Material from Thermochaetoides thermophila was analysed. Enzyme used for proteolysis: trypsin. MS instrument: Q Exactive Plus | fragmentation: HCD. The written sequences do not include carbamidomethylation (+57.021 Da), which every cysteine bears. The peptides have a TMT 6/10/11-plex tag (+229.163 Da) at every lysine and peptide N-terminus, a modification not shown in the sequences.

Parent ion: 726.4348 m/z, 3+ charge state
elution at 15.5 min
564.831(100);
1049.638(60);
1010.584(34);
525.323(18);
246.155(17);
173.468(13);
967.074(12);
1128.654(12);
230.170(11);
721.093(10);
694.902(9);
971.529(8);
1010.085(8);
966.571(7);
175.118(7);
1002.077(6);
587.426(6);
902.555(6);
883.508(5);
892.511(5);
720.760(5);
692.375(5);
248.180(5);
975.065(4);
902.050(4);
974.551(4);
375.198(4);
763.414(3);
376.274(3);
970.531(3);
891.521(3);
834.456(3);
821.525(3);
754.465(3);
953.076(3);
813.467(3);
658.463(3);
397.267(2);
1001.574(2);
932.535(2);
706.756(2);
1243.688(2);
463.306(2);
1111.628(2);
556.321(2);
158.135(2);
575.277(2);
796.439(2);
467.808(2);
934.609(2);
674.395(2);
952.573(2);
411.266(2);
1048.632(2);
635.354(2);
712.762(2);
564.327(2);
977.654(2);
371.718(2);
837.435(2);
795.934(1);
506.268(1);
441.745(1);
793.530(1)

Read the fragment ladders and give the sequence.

At charge 3+, a precursor m/z of 726.4348 gives a neutral mass of 2176.283 Da.

Take water plus a proton (19.018) as the start and read the y series from the C-terminus:
y1 175.118: +156.100 = R
y2 246.155: +71.037 = A
y3 375.198: +129.043 = E
y5 575.277: +200.079 = a gap, perhaps A + E
y6 932.535: +357.258 = K(+229.16)
y8 1128.654: +196.119 = a gap, perhaps P + V
y9 1243.688: +115.034 = D
Interval from the last y ion to the full peptide (MH+): 933.60 = a gap, not read here

b series, N-terminal end first, starting from the mass of a proton (1.007):
b1 587.426: +586.419 = K(+229.16) with the terminal +229.16
b2 658.463: +71.037 = A
b3 821.525: +163.062 = Y
b4 934.609: +113.084 = L/I
b5 1049.638: +115.029 = D

Partial sequence: KAYLD<gap 196.119>K<gap 200.079>EAR. L = Leu or Ile.

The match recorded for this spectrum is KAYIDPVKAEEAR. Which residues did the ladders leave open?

- PV: calculated 196.121, observed 196.119
- AE: calculated 200.080, observed 200.079
Calculated mass 2176.282 Da; observed 2176.283 Da.

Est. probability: 0.99
Fragment annotation:
ion	m/z
y8 2+	564.831
b5	1049.638
b5 2+	525.323
y2	246.155
b11 2+ M+1	967.074
y8	1128.654
cleaved tag	230.170
parent-NH3 3+ M+1	721.093
b11 2+	966.571
y1	175.118
b1	587.426
b10 2+ M+1	902.555
int PVKAEE	883.508
parent-NH3 3+	720.760
b10 2+	902.050
y3	375.198
b3	821.525
int PVKAE	754.465
b2	658.463
y6	932.535
y9	1243.688
y8-NH3	1111.628
y8-NH3 2+	556.321
y5	575.277
y12 2+ M+1	796.439
b4 2+	467.808
b4	934.609
b3 2+	411.266
y12 2+	795.934
a3	793.530